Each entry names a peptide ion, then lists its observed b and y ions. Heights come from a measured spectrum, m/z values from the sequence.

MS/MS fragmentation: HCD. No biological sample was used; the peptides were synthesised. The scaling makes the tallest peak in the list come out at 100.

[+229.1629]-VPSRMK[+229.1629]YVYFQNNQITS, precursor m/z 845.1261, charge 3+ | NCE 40
207.098 27 y2
329.239 100 b1
579.365 16 b6++
660.897 23 b7++
669.424 9 b4
710.431 62 b8++
791.963 82 b9++
865.497 40 b10++
929.526 48 b11++
986.548 38 b12++
1043.569 41 b13++

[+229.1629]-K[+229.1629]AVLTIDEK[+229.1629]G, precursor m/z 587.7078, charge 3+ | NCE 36
294.218 11 b1++
329.736 39 b2++
379.270 100 b3++
433.297 24 y2
435.812 66 b4++
486.336 73 b5++
542.878 16 b6++
562.340 44 y3
600.392 59 b7++
658.465 6 b2
664.913 12 b8++
677.367 55 y4
757.534 10 b3
790.451 26 y5
870.618 8 b4
891.498 35 y6
971.665 5 b5
1004.583 24 y7
1103.651 3 y8
1174.688 2 y9
1199.776 5 b7
1328.819 2 b8

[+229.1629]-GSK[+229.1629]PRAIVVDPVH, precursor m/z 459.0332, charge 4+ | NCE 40
156.077 100 y1
255.145 4 y2
328.883 6 b5+++
352.198 4 y3
352.562 3 b6+++
366.244 6 b3++
390.257 7 b7+++
423.280 13 b8+++
456.303 6 b9+++
492.821 3 b5++
494.645 52 b10+++
526.996 1 b11+++
528.340 2 b6++
584.882 5 b7++
634.416 8 b8++
683.950 3 b9++
741.464 22 b10++

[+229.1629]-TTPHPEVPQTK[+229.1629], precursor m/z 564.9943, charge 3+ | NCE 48
331.218 20 b1
333.692 34 b4++
351.721 5 y4++
376.276 23 y1
382.219 3 b5++
432.266 100 b2
446.740 10 b6++
477.323 38 y2
529.318 4 b3
605.382 17 y3
666.377 38 b4
702.435 40 y4
801.503 3 y5
892.473 2 b6

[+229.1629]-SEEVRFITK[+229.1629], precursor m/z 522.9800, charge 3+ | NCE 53
317.202 44 b1
376.276 41 y1
415.732 16 b5++
446.245 87 b2
477.323 57 y2
496.826 4 y6++
575.287 100 b3
590.407 13 y3
674.356 20 b4
737.476 8 y4

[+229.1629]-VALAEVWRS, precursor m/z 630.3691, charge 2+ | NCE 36
106.050 2 y1
262.151 7 y2
329.239 61 b1
400.276 53 b2
448.230 8 y3
513.360 30 b3
547.299 40 y4
577.848 33 b8++
584.397 33 b4
676.341 7 y5
713.440 100 b5
747.378 19 y6
812.508 67 b6
860.462 16 y7
931.500 59 y8
998.587 4 b7

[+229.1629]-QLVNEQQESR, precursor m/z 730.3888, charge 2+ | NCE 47
175.119 36 y1
262.151 54 y2
358.229 100 b1
391.194 5 y3
471.313 60 b2
519.252 5 y4
570.381 30 b3
647.311 12 y5
684.424 22 b4
776.353 3 y6
813.467 13 b5
890.396 6 y7
941.525 4 b6
989.465 5 y8
1102.549 5 y9

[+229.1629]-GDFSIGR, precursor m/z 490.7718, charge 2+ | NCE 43
175.119 68 y1
232.140 16 y2
287.192 11 b1
345.224 8 y3
402.219 96 b2
432.257 10 y4
549.287 52 b3
579.325 100 y5
636.319 84 b4
694.352 5 y6
749.403 7 b5

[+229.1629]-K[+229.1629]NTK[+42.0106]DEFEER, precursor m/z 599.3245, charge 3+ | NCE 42
175.119 100 y1
294.218 12 b1++
304.162 89 y2
351.239 11 b2++
355.161 2 y5++
401.763 8 b3++
433.204 4 y3
486.816 11 b4++
544.329 73 b5++
580.273 13 y4
587.428 3 b1
608.851 37 b6++
682.385 8 b7++
701.471 2 b2
709.315 22 y5
746.906 10 b8++
811.427 6 b9++
824.342 8 y6
994.448 4 y7
1087.651 1 b5
1095.495 3 y8
1209.538 5 y9
1216.694 1 b6

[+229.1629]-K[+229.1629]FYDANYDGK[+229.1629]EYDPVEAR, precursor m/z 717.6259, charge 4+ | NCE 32
175.119 8 y1
246.156 29 y2
294.218 4 b1++
367.752 4 b2++
449.284 5 b3++
506.797 33 b4++
542.316 4 b5++
571.320 66 y5
599.337 10 b6++
630.684 3 b10+++
668.359 1 y9++
673.698 7 b11+++
680.869 4 b7++
686.347 2 y6
696.870 26 y10++
728.052 4 b12+++
738.382 27 b8++
754.383 2 y11++
766.395 100 b13+++
798.746 4 b14+++
831.768 5 b15+++
835.915 2 y12++
849.410 2 y7
874.783 15 b16+++
892.936 2 y13++
898.462 4 b17+++
928.455 9 y14++
978.453 1 y8
985.968 2 y15++
1012.587 1 b4
1067.500 1 y16++
1141.034 1 y17++
1149.088 2 b13++

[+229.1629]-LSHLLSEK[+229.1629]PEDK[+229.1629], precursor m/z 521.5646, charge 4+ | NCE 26
284.176 32 b3++
340.718 52 b4++
359.203 16 y4++
376.276 5 y1
397.260 26 b5++
430.286 2 b2
440.776 5 b6++
456.287 55 b8+++
468.610 2 y8+++
491.303 5 y2
505.298 4 b7++
506.304 4 y9+++
531.652 2 b10+++
537.832 12 y5++
567.345 44 b3
569.994 1 b11+++
602.353 14 y6++
620.345 2 y3
645.869 100 y7++
680.429 7 b4
683.927 13 b8++
702.411 77 y8++
717.398 35 y4
758.953 9 y9++

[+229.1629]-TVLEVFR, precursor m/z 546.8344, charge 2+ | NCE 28
175.119 59 y1
331.218 22 b1
421.256 69 y3
430.286 14 b2
543.370 14 b3
663.382 12 y5
672.413 100 b4
762.451 24 y6
771.481 75 b5
918.550 50 b6